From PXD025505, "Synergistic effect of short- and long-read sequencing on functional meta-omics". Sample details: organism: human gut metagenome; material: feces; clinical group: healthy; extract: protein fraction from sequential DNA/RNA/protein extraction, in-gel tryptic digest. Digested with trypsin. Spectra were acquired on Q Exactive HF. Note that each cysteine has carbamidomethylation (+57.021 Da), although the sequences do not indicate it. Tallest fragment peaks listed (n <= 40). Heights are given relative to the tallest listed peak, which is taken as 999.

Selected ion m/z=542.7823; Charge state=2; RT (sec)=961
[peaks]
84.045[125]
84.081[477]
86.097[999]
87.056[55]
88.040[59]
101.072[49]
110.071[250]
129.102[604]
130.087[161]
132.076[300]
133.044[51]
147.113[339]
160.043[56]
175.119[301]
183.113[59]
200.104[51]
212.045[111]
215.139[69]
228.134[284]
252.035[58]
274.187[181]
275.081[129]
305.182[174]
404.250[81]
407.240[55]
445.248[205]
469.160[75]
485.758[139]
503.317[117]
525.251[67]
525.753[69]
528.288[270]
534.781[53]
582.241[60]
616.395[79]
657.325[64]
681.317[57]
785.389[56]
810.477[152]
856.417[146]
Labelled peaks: 147.113 = y1+ +K; 305.182 = y3+ +GT; 404.250 = y4+ +V; 503.317 = y5+ +V; 616.395 = y6+ +I; 810.477 = y8+ +GH; 485.758 = y9++ +C; 275.081 = b2+ +NC; 469.160 = b4+ +GH; 582.241 = b5+ +I; 681.317 = b6+ +V; 129.102 = y1-H2O+; 130.087 = y1-NH3+; 87.056 = a1+; 407.240 = int. GHIV; 84.081 = Imm-K-NH3; 86.097 = Imm-L/I; 110.071 = Imm-H; 133.044 = Imm-C(cam)
Top candidate: NCGHIVVGTK
Reliability: 99%
Other contenders: none close
Modifications: only the fixed ones | Formula: C45H77N15O14S | Monoisotopic mass: 1083.5495 Da | Matched intensity: 61% | Backbone bonds with an ion: 7 of 9 | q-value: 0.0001 | Measured neutral mass: 1083.550 Da | Order not fixed by the main ion series: G3-H4, G8-T9